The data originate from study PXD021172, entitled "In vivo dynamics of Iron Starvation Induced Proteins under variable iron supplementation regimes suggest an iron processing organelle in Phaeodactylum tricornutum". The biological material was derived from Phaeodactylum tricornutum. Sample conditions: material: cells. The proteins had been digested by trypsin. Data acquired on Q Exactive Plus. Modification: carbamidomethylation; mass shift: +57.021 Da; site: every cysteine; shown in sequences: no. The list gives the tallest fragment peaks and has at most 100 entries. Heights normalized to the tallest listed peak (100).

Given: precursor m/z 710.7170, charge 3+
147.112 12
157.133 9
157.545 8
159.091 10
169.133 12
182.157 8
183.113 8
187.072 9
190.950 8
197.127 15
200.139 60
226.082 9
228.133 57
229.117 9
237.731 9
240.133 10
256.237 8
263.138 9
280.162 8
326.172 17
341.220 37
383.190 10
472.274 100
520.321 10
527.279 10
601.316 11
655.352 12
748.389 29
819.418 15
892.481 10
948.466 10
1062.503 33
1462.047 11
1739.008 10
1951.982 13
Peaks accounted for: 147.11 [y1], 169.13 [internal PV-28], 187.07 [internal DA], 197.13 [internal PV], 200.14 [a2], 228.13 [b2], 229.12 [internal LD], 326.17 [internal EPV], 341.22 [b3], 472.27 [y4], 601.32 [y5], 748.39 [y6], 819.42 [y7], 948.47 [y8], 1062.50 [y9]
Proposed peptide: NLLLDATTLINEAFEPVEK (prob. 0.99)
Modified residues: none; Formula: C96H156N22O32; Mass error: +1.7 ppm; Explained intensity: 69%; Bond coverage: 9 of 18; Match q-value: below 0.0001; Order not shown by the fragments: N1-L2, L4-I10, P16-E18